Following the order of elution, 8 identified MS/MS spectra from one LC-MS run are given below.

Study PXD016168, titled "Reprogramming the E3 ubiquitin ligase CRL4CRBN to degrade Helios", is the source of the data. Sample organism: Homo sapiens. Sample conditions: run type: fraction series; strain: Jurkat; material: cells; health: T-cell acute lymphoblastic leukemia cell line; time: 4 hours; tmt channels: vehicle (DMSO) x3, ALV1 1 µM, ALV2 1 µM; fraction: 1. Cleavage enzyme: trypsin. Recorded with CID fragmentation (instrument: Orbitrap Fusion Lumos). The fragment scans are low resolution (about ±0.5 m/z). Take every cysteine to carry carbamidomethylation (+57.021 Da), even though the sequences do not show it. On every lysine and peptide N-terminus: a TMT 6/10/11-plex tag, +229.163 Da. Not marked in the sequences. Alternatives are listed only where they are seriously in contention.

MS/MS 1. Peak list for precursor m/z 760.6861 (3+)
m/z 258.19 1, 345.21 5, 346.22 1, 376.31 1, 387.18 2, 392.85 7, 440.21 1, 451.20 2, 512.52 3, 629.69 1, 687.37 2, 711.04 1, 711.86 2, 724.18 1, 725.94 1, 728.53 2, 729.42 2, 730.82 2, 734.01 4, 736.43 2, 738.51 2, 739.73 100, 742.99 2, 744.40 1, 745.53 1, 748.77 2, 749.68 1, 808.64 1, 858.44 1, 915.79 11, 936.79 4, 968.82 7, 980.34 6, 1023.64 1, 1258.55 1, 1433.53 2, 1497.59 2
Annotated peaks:
| m/z | ion |
|---|---|
| 739.73 | y(12)-H2O(2+) |
| 915.79 | b(14)(2+) |
| 392.85 | b(5)(2+) |
| 968.82 | y(16)(2+) |
| 980.34 | b(15)(2+) |
| 345.21 | b(1) |
| 451.20 | y(3) |
Peptide candidates:
1) DPARDPQYAENEVDEM[+15.9949]R | fairly confident, 90%
Molecular formula: C91[13C]4H147N26[15N]O36S
Calculated monoisotopic mass: 2279.0327 Da
Error: +1.6 ppm
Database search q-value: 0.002
Protein's organism: Homo sapiens
Observed mass: 2279.036 Da

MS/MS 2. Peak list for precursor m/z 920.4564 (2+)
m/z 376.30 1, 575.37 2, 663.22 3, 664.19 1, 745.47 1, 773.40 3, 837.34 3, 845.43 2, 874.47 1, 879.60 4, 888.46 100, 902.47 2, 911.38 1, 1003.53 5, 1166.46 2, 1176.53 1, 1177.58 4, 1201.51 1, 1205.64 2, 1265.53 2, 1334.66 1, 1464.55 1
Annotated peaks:
| m/z | ion |
|---|---|
| 1003.53 | y(7) |
| 837.34 | b(5) |
| 575.37 | y(3) |
| 1265.53 | b(9) |
| 1166.46 | b(8) |
| 745.47 | y(5) |
| 376.30 | y(1) |
| 1464.55 | b(11) |
Peptide candidates:
1) M[+15.9949]EESDEEAVQAK | fairly confident, 90%
Molecular formula: C70[13C]8H128N16[15N]2O30S
Calculated monoisotopic mass: 1838.8974 Da
Error: +0.5 ppm
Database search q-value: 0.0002
Protein's organism: Homo sapiens
Observed mass: 1838.898 Da

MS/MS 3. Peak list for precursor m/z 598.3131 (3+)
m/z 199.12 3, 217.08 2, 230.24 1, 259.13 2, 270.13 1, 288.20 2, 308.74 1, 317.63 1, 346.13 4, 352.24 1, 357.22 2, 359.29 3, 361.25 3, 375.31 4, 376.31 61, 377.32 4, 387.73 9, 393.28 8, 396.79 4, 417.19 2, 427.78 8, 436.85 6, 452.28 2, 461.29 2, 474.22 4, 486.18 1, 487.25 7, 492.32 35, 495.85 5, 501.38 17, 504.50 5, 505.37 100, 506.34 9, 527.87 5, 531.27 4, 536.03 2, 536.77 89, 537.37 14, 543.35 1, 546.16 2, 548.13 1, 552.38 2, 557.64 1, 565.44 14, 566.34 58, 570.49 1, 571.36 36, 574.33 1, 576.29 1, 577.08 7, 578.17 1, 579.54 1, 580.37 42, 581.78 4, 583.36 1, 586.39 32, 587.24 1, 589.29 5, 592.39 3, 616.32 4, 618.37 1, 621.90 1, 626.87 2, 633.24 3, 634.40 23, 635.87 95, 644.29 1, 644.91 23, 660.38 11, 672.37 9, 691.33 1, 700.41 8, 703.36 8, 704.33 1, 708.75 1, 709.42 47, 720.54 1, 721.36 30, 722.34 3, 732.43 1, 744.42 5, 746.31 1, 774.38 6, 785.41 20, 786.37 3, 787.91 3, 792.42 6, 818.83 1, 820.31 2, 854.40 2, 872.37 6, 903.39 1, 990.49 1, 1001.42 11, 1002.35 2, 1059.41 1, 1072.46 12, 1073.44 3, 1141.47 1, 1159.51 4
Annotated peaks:
| m/z | ion |
|---|---|
| 505.37 | y(2) |
| 635.87 | b(10)-H2O(2+) |
| 536.77 | b(8)(2+) |
| 376.31 | y(1) |
| 709.42 | b(11)(2+) |
| 580.37 | b(9)(2+) |
| 571.36 | b(9)-H2O(2+) |
| 492.32 | b(7)-H2O(2+) |
| 721.36 | y(4) |
| 634.40 | y(3) |
| 644.91 | b(10)(2+) |
| 785.41 | b(5) |
| 501.38 | b(7)(2+) |
| 1072.46 | b(8) |
| 1001.42 | b(7) |
| 660.38 | y(10)-H2O(2+) |
| 506.34 | y(2) isotope |
| 672.37 | b(4) |
| 700.41 | b(11)-H2O(2+) |
| 703.36 | y(4)-H2O |
| 427.78 | b(6)-H2O(2+) |
| 487.25 | y(2)-H2O |
| 792.42 | y(5) |
| 872.37 | b(6) |
| 436.85 | b(6)(2+) |
| 774.38 | y(5)-H2O |
| 527.87 | b(8)-H2O(2+) |
| 396.79 | y(5)(2+) |
| 377.32 | y(1) isotope |
| 616.32 | y(3)-H2O |
| 1159.51 | b(9) |
| 722.34 | y(4) isotope |
| 786.37 | b(5) isotope |
| 361.25 | y(4)(2+) |
| 1073.44 | b(8) isotope |
| 1002.35 | b(7) isotope |
| 452.28 | y(6)-H2O(2+) |
| 704.33 | y(4)-H2O isotope |
Peptide candidates:
1) EPSEISEASEEK | confident, 99%
Molecular formula: C70[13C]8H127N15[15N]2O30
Calculated monoisotopic mass: 1791.9144 Da
Error: +1.7 ppm
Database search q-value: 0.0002
Protein's organism: Homo sapiens
Observed mass: 1791.917 Da

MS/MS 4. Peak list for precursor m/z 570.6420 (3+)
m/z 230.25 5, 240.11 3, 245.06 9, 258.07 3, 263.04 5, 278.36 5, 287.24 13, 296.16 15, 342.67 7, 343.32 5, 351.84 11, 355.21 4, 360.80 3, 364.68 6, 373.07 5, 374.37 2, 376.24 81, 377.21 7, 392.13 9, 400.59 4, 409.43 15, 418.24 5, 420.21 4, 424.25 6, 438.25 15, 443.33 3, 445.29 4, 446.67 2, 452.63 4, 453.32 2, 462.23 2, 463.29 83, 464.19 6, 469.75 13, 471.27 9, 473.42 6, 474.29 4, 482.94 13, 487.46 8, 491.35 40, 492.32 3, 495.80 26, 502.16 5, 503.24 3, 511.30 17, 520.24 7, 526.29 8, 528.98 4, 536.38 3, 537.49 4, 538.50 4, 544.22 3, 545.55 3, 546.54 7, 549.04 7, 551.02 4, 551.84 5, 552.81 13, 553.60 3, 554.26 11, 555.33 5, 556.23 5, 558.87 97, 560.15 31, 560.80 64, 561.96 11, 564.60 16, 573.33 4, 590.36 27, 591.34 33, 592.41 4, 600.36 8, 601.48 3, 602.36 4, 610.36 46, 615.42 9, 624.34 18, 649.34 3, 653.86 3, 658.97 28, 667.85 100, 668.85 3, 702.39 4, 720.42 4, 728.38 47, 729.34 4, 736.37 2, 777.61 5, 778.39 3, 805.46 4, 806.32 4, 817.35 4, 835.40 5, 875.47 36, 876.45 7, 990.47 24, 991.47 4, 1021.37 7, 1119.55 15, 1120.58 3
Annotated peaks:
| m/z | ion |
|---|---|
| 667.85 | b(9)(2+) |
| 463.29 | y(2) |
| 376.24 | y(1) |
| 728.38 | b(4) |
| 875.47 | b(5) |
| 591.34 | y(3) |
| 560.15 | b(7)(2+) |
| 658.97 | b(9)-H2O(2+) |
| 495.80 | b(6)(2+) |
| 990.47 | b(6) |
| 624.34 | b(8)(2+) |
| 564.60 | prec-H2O(3+) |
| 438.25 | b(5)(2+) |
| 409.43 | y(5)-H2O(2+) |
| 296.16 | y(3)(2+) |
| 1119.55 | b(7) |
| 482.94 | y(6)-H2O(2+) |
| 615.42 | b(8)-H2O(2+) |
| 471.27 | b(2) |
| 600.36 | b(3) |
| 876.45 | b(5) isotope |
| 377.21 | y(1) isotope |
| 464.19 | y(2) isotope |
| 343.32 | b(1) |
| 418.24 | y(5)(2+) |
| 835.40 | y(5) |
| 991.47 | b(6) isotope |
| 573.33 | y(3)-H2O |
| 445.29 | y(2)-H2O |
| 729.34 | b(4) isotope |
| 720.42 | y(4) |
| 592.41 | y(3) isotope |
| 702.39 | y(4)-H2O |
| 443.33 | a(2) |
| 1120.58 | b(7) isotope |
| 601.48 | b(3) isotope |
| 453.32 | b(2)-H2O |
Peptide candidates:
1) LQEQFDEQSK | confident, 99%
Molecular formula: C69[13C]8H122N16[15N]2O25
Calculated monoisotopic mass: 1708.9038 Da
Error: +0.2 ppm
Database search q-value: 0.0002
Protein's organism: Homo sapiens
Observed mass: 1708.904 Da

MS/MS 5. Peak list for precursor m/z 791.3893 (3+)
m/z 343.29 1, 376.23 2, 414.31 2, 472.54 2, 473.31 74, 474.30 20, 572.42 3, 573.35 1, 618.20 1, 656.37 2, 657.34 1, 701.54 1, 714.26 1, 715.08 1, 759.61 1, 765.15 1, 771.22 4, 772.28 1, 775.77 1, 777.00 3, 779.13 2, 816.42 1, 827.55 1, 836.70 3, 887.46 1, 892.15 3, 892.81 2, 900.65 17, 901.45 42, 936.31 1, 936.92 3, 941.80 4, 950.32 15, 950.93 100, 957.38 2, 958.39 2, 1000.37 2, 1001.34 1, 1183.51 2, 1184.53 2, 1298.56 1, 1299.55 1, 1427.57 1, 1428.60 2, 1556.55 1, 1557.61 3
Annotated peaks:
| m/z | ion |
|---|---|
| 473.31 | y(2) |
| 474.30 | y(2) isotope |
| 900.65 | b(14)(2+) |
| 950.32 | b(15)(2+) |
| 771.22 | b(5) |
| 572.42 | y(3) |
| 892.15 | b(14)-H2O(2+) |
| 836.70 | b(13)(2+) |
| 957.38 | b(7) |
| 1183.51 | b(9) |
| 414.31 | b(2) |
| 573.35 | y(3) isotope |
| 772.28 | b(5) isotope |
| 1298.56 | b(10) |
Peptide candidates:
1) LANQDEGPEDEEDEVPK | confident, 99%
Molecular formula: C94[13C]8H160N22[15N]2O40
Calculated monoisotopic mass: 2371.1433 Da
Error: +1.2 ppm
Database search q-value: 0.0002
Protein's organism: Homo sapiens
Observed mass: 2371.146 Da

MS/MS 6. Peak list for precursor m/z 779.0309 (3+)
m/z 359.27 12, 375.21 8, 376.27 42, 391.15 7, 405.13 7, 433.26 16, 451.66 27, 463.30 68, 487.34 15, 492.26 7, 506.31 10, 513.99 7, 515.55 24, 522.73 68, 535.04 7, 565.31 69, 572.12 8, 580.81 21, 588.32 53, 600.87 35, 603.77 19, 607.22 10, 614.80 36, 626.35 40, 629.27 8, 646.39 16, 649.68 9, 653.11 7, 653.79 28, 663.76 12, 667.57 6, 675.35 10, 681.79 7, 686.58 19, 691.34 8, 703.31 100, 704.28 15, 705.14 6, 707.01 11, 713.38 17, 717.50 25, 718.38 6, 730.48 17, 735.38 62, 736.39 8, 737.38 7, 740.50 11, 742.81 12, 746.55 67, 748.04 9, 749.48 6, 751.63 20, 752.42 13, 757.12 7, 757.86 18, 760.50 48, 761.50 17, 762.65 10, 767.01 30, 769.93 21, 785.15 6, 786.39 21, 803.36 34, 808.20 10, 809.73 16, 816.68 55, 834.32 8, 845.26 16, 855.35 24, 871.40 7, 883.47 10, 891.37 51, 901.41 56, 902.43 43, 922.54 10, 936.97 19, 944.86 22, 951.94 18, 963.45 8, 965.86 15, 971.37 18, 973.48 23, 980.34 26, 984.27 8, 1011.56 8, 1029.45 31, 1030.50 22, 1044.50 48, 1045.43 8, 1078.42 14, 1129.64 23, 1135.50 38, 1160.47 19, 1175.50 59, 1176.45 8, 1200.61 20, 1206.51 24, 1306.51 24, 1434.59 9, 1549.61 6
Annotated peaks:
| m/z | ion |
|---|---|
| 463.30 | y(2) |
| 522.73 | b(8)(2+) |
| 1175.50 | b(9) |
| 901.41 | y(5) |
| 588.32 | b(9)(2+) |
| 1044.50 | b(8) |
| 376.27 | y(1) |
| 626.35 | y(3) |
| 803.36 | y(11)(2+) |
| 1029.45 | y(6) |
| 653.79 | b(10)(2+) |
| 980.34 | b(15)(2+) |
| 1306.51 | b(10) |
| 855.35 | b(13)(2+) |
| 973.48 | b(7) |
| 1030.50 | y(6) isotope |
| 786.39 | y(4) |
| 580.81 | y(7)(2+) |
| 936.97 | b(14)(2+) |
| 1160.47 | y(7) |
| 971.37 | b(15)-H2O(2+) |
| 713.38 | b(5)-NH3 |
| 730.48 | b(5) |
| 646.39 | y(8)(2+) |
| 845.26 | b(6) |
| 487.34 | b(3) |
| 359.27 | y(1)-NH3 |
| 1434.59 | b(11) |
| 1176.45 | b(9) isotope |
| 1045.43 | b(8) isotope |
| 681.79 | y(9)(2+) |
| 1549.61 | b(12) |
Peptide candidates:
1) SGLNEDQAMMQDCYSK | confident, 99%
Molecular formula: C90[13C]8H157N23[15N]2O34S3
Calculated monoisotopic mass: 2334.0696 Da
Error: +0.5 ppm
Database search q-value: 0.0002
Protein's organism: Homo sapiens
Observed mass: 2334.071 Da

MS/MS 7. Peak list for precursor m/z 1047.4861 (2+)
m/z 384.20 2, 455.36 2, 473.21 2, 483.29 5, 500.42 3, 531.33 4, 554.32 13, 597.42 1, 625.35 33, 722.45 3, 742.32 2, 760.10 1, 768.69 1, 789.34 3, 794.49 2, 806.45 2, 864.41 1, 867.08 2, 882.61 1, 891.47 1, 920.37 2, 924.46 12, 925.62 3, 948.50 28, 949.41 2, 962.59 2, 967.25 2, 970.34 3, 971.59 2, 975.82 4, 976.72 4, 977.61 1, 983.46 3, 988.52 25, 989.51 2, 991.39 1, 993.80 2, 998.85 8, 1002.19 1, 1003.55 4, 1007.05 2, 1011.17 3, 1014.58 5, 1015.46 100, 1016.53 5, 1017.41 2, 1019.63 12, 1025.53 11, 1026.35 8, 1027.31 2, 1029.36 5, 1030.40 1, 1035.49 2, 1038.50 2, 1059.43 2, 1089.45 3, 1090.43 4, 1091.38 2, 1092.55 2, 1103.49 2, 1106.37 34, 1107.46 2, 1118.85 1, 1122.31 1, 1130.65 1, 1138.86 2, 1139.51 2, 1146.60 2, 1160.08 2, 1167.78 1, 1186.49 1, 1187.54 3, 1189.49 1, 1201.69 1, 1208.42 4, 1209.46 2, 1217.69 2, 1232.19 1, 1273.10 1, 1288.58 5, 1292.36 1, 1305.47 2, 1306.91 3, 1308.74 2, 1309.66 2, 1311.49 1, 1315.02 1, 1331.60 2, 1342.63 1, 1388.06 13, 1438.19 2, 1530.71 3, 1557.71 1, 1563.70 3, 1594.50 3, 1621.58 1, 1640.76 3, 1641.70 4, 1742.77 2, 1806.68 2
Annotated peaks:
| m/z | ion |
|---|---|
| 1106.37 | b(8) |
| 988.52 | y(8) |
| 1288.58 | y(11)-NH3 |
| 483.29 | y(4)-NH3 |
| 531.33 | b(3) |
| 500.42 | y(4) |
| 1594.50 | b(12) |
| 789.34 | b(5) |
| 1563.70 | y(13) |
| 920.37 | b(6) |
| 1038.50 | prec-H2O(2+) |
| 1806.68 | b(14) |
| 989.51 | y(8) isotope |
| 1107.46 | b(8) isotope |
Peptide candidates:
1) GEDEEMADPM[+15.9949]EDVIIR | confident, 99%
Molecular formula: C83[13C]4H141N20[15N]O34S2
Calculated monoisotopic mass: 2092.9496 Da
Error: +3.9 ppm
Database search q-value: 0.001
Protein's organism: Homo sapiens
Observed mass: 2092.958 Da

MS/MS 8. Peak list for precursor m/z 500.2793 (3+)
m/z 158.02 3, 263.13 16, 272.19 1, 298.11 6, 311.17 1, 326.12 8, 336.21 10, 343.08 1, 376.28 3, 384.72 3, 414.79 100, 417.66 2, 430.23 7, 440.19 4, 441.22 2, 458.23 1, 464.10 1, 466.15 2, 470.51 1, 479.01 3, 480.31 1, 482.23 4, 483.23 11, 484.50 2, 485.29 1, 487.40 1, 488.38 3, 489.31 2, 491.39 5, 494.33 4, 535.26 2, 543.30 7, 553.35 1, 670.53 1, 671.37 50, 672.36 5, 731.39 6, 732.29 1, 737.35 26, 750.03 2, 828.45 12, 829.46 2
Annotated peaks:
| m/z | ion |
|---|---|
| 414.79 | y(8)(2+) |
| 671.37 | b(4) |
| 263.13 | b(3)-H2O(2+) |
| 828.45 | y(8) |
| 336.21 | b(4)(2+) |
| 543.30 | b(3) |
| 731.39 | y(7) |
| 672.36 | b(4) isotope |
| 494.33 | prec-H2O(3+) |
| 384.72 | b(5)(2+) |
| 479.01 | y(9)(2+) |
| 829.46 | y(8) isotope |
| 732.29 | y(7) isotope |
Peptide candidates:
1) EALQPPGFPSAR | fairly confident, 90%
Molecular formula: C65[13C]4H108N17[15N]O19
Calculated monoisotopic mass: 1497.8143 Da
Error: +1.2 ppm
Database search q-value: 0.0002
Protein's organism: Homo sapiens
Observed mass: 1497.816 Da